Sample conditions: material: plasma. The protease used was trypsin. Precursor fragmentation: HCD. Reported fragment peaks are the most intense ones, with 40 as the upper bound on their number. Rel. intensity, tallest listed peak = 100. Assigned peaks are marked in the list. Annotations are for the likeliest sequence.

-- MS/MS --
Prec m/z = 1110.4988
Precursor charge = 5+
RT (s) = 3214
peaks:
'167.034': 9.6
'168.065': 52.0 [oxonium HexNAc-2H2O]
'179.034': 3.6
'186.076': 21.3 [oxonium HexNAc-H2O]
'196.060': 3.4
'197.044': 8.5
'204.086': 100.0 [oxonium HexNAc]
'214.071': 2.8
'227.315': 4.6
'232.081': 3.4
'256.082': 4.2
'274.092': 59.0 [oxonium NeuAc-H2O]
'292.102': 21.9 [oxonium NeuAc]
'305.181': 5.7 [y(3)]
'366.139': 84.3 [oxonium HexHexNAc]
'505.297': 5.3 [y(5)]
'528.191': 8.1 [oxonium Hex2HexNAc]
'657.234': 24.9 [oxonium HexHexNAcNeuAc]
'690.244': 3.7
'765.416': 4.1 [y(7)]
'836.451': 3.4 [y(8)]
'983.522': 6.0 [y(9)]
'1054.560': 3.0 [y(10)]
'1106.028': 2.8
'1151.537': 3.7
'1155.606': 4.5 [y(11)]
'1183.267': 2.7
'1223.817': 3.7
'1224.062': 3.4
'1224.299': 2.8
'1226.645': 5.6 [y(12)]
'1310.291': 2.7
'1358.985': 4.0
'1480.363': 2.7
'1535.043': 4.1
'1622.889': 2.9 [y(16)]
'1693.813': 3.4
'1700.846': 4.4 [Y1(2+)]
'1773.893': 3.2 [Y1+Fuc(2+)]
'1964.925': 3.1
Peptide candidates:
1. QLAHQSN(HexNAc4Hex5Fuc1NeuAc2)STNIFFSPVSIATAFAM(ox)LSLGTK - fairly high, 90%
Modifications: an N-glycan of composition HexNAc4Hex5Fuc1NeuAc2 on N7 and oxidation on M24; Monoisotopic mass: 5547.4530 Da; Precursor error: +0.8 ppm; Intensity explained: 84%; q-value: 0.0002; Neutral mass: 5547.458 Da; Residues whose order the peaks leave open: Q1-S14, P15-I18, M24-L25, S26-L27, G28-K30